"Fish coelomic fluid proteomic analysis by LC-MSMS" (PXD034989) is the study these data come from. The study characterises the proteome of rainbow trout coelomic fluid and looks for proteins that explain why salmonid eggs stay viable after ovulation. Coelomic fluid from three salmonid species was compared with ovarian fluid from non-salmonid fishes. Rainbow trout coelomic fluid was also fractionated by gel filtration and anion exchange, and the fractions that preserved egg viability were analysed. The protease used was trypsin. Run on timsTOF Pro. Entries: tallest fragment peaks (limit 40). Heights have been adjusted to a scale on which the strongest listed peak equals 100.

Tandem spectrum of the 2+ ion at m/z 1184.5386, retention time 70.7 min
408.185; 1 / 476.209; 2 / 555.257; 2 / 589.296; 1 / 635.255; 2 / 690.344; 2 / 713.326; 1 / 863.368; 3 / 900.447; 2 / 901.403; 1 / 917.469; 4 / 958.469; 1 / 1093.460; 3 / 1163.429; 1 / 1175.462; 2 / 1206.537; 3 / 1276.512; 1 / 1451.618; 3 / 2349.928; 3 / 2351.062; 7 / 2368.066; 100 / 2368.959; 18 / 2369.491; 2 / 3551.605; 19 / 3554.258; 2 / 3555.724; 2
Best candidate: FNDVITNLGGGYESSTGTFTC[+57.0215]K (90%)
Modified residues: carbamidomethylation on C21 | Chemical formula: C102H154N26O37S | Monoisotopic mass: 2367.0689 Da | Precursor error: -2.6 ppm | Explained intensity: 64% | Neutral mass: 2367.063 Da
Explained peaks:
- 408.185: y3
- 476.209: b4
- 555.257: y4
- 589.296: b5
- 690.344: b6
- 713.326: y6
- 900.447: b8-NH3
- 901.403: y8
- 917.469: b8
- 1451.618: y14
- 2368.066: prec